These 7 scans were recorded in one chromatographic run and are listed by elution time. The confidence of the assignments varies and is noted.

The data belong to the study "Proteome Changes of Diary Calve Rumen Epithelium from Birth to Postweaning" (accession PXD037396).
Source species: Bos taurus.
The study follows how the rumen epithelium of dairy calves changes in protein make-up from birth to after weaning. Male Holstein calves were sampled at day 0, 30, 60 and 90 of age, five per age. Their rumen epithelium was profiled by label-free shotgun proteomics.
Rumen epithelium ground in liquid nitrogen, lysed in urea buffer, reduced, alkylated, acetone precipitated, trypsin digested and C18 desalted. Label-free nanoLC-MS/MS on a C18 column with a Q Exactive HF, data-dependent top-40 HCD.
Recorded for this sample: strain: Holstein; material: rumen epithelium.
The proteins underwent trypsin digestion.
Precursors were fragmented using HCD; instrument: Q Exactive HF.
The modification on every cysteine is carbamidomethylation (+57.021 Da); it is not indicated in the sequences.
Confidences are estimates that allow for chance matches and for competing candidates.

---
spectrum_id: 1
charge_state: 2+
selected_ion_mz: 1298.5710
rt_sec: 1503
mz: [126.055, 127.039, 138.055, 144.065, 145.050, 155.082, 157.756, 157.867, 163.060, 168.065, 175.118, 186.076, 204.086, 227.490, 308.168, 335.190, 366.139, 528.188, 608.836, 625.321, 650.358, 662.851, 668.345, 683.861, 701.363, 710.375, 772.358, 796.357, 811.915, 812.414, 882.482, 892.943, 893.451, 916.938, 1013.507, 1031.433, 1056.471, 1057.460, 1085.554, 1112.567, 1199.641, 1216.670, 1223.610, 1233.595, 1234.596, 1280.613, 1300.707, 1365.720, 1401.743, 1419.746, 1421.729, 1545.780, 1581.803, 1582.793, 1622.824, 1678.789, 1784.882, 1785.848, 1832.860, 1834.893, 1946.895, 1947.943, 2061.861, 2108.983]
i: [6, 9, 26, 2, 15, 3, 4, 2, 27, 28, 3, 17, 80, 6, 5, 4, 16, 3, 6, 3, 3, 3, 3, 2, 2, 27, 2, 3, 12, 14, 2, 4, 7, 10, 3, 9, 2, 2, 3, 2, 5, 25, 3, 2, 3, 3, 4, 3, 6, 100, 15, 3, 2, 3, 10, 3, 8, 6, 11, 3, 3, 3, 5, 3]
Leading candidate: LGHVN[+1378.4757]FTISTK with an M+1 precursor
P(correct): 90%
Modifications: an N-glycan of composition HexNAc2Hex6 on N5
Bond coverage: 3 of 10
Protein's organism: Bos taurus
Explained peaks:
mz,ion
138.055,oxonium HexNAc fragment
144.065,oxonium HexNAc fragment
168.065,oxonium HexNAc-2H2O
186.076,oxonium HexNAc-H2O
204.086,oxonium HexNAc
308.168,b3
335.190,y3
366.139,oxonium HexHexNAc
528.188,oxonium Hex2HexNAc
608.836,Y0++
668.345,b6
710.375,Y1++
811.915,Y2++
812.414,Y2++ isotope
882.482,b8
892.943,Y3++
893.451,Y3++ isotope
1085.554,y10-H2O
1216.670,Y0
1419.746,Y1
1622.824,Y2
1784.882,Y3
1946.895,Y4
2108.983,Y5

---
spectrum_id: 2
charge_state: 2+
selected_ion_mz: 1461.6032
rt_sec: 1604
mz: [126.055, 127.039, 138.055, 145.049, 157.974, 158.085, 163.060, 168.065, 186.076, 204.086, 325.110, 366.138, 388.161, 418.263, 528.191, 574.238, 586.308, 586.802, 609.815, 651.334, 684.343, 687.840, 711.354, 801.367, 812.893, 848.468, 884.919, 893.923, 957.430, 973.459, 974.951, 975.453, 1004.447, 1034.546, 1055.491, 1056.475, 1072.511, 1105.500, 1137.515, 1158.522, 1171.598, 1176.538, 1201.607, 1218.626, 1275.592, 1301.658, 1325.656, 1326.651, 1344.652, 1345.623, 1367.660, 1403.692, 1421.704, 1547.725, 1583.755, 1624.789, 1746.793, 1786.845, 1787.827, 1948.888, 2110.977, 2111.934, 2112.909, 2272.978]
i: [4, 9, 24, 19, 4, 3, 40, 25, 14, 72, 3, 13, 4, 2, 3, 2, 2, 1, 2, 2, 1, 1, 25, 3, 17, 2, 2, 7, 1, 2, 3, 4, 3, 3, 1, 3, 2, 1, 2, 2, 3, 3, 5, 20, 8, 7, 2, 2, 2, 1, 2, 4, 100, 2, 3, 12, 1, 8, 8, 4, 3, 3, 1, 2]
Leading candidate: SYHWN[+1702.5813]ITAVK with an M+1 precursor
P(correct): 90%
Modifications: an N-glycan of composition HexNAc2Hex8 on N5
Bond coverage: 5 of 9
Protein's organism: Bos taurus
Explained peaks:
mz,ion
138.055,oxonium HexNAc fragment
168.065,oxonium HexNAc-2H2O
186.076,oxonium HexNAc-H2O
204.086,oxonium HexNAc
366.138,oxonium HexHexNAc
388.161,b3
418.263,y4
528.191,oxonium Hex2HexNAc
574.238,b4
609.815,Y0++
711.354,Y1++
801.367,b6
812.893,Y2++
893.923,Y3++
973.459,b8
974.951,Y4++
975.453,Y4++ isotope
1055.491,b9-NH3
1072.511,b9
1218.626,Y0
1421.704,Y1
1624.789,Y2
1786.845,Y3
1948.888,Y4
2110.977,Y5

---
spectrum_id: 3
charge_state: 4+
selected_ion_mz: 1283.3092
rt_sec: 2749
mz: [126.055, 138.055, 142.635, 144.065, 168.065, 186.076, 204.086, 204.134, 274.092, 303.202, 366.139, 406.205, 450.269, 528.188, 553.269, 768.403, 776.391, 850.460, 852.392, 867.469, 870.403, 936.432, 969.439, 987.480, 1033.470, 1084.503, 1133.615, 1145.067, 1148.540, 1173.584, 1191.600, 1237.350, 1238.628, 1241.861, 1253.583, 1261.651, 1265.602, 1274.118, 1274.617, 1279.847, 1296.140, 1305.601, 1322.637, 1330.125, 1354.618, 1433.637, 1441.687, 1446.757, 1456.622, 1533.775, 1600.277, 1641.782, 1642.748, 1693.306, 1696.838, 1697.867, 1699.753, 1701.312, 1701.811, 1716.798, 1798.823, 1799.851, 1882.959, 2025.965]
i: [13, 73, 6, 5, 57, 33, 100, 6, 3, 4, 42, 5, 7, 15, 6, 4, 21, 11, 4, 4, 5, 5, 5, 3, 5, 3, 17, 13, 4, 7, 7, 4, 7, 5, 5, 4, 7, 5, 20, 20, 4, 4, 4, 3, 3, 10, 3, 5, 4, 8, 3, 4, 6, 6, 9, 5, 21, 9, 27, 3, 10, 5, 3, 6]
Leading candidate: unassigned

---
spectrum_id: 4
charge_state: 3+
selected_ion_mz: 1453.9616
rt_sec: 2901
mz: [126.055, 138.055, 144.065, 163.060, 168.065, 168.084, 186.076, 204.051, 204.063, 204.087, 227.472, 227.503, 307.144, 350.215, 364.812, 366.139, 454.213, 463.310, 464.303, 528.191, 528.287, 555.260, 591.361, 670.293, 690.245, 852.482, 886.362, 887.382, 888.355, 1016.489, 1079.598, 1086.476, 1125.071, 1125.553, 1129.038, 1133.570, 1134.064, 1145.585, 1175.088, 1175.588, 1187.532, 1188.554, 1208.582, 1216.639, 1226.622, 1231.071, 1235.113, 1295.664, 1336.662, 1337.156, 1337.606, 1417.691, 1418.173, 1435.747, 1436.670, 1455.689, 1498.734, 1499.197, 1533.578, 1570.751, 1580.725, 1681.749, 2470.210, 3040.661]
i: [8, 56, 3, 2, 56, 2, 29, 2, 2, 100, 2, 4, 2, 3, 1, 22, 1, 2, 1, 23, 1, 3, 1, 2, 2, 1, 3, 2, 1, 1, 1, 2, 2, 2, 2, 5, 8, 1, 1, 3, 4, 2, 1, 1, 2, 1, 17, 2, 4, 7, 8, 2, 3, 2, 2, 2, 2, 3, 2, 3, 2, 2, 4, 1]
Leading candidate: VIHLQFNNITSITDDTFCK with an N-glycan of about 2093 Da, composition not settled, taking the precursor as the M+1 isotope peak
P(correct): 90%
Explained peaks:
mz,ion
138.055,oxonium HexNAc fragment
144.065,oxonium HexNAc fragment
168.065,oxonium HexNAc-2H2O
186.076,oxonium HexNAc-H2O
204.087,oxonium HexNAc
307.144,y2
350.215,b3
366.139,oxonium HexHexNAc
454.213,y3
463.310,b4
528.191,oxonium Hex2HexNAc
555.260,y4
591.361,b5
670.293,y5
852.482,b7
886.362,y7
1079.598,b9
1086.476,y9
1133.570,Y0++
1134.064,Y0++ isotope
1187.532,y10
1235.113,Y1++
1336.662,Y2++
1337.156,Y2++ isotope
1417.691,Y3++

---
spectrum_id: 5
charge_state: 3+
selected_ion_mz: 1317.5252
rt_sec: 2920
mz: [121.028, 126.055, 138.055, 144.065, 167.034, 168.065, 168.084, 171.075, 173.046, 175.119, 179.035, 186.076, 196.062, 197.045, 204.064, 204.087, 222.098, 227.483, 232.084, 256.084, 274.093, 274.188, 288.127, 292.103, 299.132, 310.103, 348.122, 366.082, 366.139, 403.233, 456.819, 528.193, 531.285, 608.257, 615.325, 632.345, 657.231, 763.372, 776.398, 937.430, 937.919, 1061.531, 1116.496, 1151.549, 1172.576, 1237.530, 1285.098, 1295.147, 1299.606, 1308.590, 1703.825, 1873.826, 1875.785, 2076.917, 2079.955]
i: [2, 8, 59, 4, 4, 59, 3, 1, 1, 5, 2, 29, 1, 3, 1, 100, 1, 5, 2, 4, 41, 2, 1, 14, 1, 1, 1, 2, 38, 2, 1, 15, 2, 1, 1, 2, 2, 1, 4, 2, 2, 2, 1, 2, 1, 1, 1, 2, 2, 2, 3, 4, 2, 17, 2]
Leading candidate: GTFTDCMLAN[+2075.7299]MTQEVR with an M+1 precursor
P(correct): 90%
Modifications: an N-glycan of composition HexNAc4Hex6NeuAc1 on N10
Bond coverage: 7 of 15
Protein's organism: Bos taurus
Explained peaks:
mz,ion
138.055,oxonium HexNAc fragment
144.065,oxonium HexNAc fragment
168.065,oxonium HexNAc-2H2O
175.119,y1
186.076,oxonium HexNAc-H2O
204.087,oxonium HexNAc
274.093,oxonium NeuAc-H2O
274.188,y2
292.103,oxonium NeuAc
366.139,oxonium HexHexNAc
403.233,y3
528.193,oxonium Hex2HexNAc
531.285,y4
632.345,y5
657.231,oxonium HexHexNAcNeuAc
763.372,y6
937.430,Y0++
1061.531,y9
1873.826,Y0
2076.917,Y1

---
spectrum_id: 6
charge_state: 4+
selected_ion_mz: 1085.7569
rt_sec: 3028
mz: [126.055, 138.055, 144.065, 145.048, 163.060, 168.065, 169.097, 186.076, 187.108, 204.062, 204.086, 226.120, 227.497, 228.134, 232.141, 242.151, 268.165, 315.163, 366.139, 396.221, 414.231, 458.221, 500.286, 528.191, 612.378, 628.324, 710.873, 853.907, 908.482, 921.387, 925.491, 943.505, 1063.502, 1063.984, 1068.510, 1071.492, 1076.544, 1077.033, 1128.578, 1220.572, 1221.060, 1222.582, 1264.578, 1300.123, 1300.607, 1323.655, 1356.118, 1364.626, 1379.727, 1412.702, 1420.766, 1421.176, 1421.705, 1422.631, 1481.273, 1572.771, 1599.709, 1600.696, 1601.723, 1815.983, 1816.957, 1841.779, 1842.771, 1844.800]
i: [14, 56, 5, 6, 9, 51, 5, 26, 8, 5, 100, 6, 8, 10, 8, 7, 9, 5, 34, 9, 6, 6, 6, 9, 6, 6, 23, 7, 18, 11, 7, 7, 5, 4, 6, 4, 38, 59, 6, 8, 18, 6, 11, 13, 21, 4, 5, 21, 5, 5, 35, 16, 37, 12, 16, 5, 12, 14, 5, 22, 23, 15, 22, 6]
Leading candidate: unidentified

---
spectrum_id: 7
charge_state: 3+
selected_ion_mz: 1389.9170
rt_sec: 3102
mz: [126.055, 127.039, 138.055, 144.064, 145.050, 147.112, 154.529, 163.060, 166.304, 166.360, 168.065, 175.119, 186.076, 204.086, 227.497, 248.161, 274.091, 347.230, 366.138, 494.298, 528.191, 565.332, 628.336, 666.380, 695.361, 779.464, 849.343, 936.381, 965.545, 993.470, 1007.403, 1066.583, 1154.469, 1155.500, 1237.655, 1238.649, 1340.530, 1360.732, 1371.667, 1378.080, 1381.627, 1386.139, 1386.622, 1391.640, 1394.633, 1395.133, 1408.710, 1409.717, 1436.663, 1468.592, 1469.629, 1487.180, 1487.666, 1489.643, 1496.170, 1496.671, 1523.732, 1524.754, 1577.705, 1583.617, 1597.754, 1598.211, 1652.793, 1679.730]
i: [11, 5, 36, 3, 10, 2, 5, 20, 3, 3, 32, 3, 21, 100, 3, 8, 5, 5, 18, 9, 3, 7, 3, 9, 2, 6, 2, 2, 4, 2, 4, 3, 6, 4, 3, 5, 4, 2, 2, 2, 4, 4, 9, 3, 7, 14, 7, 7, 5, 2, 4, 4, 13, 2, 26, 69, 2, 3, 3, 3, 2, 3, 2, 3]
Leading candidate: HSN[+1378.4757]GSYSAFGEQDGNGNTWLTAFVTK with an M+1 precursor
P(correct): 90%
Modifications: an N-glycan of composition HexNAc2Hex6 on N3
Bond coverage: 12 of 25
Protein's organism: Bos taurus
Explained peaks:
mz,ion
138.055,oxonium HexNAc fragment
144.064,oxonium HexNAc fragment
147.112,y1
168.065,oxonium HexNAc-2H2O
186.076,oxonium HexNAc-H2O
204.086,oxonium HexNAc
248.161,y2
347.230,y3
366.138,oxonium HexHexNAc
494.298,y4
528.191,oxonium Hex2HexNAc
565.332,y5
666.380,y6
779.464,y7
965.545,y8
1066.583,y9
1237.655,y11
1238.649,y11 isotope
1394.633,Y0++
1395.133,Y0++ isotope
1408.710,y13
1409.717,y13 isotope
1496.170,Y1++
1496.671,Y1++ isotope
1523.732,y14